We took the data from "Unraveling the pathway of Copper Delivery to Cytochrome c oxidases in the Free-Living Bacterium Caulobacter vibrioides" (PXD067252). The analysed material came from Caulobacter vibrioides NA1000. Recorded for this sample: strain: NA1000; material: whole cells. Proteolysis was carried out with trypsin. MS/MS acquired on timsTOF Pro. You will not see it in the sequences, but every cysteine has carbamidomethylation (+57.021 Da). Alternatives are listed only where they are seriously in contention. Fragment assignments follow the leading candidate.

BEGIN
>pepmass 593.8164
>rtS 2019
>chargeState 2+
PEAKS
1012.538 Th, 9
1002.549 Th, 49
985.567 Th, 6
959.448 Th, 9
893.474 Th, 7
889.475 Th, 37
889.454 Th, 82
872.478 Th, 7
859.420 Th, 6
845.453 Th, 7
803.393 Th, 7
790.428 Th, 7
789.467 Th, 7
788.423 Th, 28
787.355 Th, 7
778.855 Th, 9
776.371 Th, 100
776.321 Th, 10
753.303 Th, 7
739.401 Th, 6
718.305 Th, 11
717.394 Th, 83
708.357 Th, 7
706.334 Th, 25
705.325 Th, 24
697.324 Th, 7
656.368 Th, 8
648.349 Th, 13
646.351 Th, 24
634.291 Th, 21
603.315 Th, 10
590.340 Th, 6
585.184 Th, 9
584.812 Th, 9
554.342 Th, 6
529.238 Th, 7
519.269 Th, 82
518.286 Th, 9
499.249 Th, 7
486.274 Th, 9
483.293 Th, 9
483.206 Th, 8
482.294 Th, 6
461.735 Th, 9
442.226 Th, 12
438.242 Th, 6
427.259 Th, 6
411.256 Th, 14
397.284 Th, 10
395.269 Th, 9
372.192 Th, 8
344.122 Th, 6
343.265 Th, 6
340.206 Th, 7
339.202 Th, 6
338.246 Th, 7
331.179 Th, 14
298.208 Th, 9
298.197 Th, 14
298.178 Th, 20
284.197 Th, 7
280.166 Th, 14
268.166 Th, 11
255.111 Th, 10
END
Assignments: 519.269 y5, 634.291 y6, 705.325 y7, 776.371 y8, 889.454 y9, 1002.549 y10, 298.178 b3, 411.256 b4, 482.294 b5, 739.401 b8, 280.166 b3-H2O, 584.812 precursor-H2O++, 395.269 internal PILA
Assignment: SPILAADAGFS[-18.0106]R
Chance of being right: 85%
Lower-ranked matches: none
Modified residues: dehydration on S11 | Theoretical neutral mass: 1185.6142 Da | Matched intensity: 43% | Backbone bonds with an ion: 7 of 11 | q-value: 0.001 | Species: Caulobacter vibrioides | Observed mass: 1185.618 Da | Residues the ladder does not order: S1-P2, G9-R12